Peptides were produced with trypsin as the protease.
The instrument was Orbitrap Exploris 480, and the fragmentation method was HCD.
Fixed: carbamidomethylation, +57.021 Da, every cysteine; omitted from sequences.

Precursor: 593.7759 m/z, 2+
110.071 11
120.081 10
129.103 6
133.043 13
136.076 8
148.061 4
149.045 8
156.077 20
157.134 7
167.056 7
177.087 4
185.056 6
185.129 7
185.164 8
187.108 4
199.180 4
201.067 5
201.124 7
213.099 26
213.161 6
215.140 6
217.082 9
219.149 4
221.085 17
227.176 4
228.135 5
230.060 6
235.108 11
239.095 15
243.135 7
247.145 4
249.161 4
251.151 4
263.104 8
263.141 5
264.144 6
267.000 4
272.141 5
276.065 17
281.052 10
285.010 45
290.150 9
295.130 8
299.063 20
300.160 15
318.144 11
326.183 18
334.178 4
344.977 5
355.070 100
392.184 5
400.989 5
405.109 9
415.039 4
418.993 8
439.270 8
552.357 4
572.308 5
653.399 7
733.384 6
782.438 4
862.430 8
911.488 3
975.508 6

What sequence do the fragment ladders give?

Precursor at m/z 593.7759 and 2+, hence neutral mass 1185.537 Da.

The y-ion series, read from the C-terminus, with a start of 19.018 (water plus a proton):
y1 156.077: +137.059 = H
y2 213.099: +57.022 = G
y3 326.183: +113.084 = L/I
y4 439.270: +113.087 = L/I
y5 552.357: +113.087 = L/I
y6 653.399: +101.042 = T
y7 782.438: +129.039 = E
y8 911.488: +129.050 = E
Intact peptide (MH+) less the final y ion: 275.06 = perhaps C(+57.02) + D (order unknown)

b ions read from the N-terminal end; the starting point is a proton (1.007):
b2 276.065: +275.058 = perhaps C(+57.02) + D (order unknown)
b3 405.109: +129.044 = E

The steps fix [275.058 Da]EETLLLGH, where a mass stands for residues that they leave open. L = Leu or Ile.

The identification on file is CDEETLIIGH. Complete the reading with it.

275.058 Da is C[Carbamidomethyl]D, whose residues add up to 275.058.
Peptide mass: 1185.534 Da (calculated).

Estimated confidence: near certain
Annotation:
| m/z | ion |
|---|---|
| 110.071 | immonium H |
| 133.043 | a1 |
| 156.077 | y1 |
| 213.099 | y2 |
| 276.065 | b2 |
| 326.183 | y3 |
| 405.109 | b3 |
| 439.270 | y4 |
| 552.357 | y5 |
| 653.399 | y6 |
| 782.438 | y7 |
| 911.488 | y8 |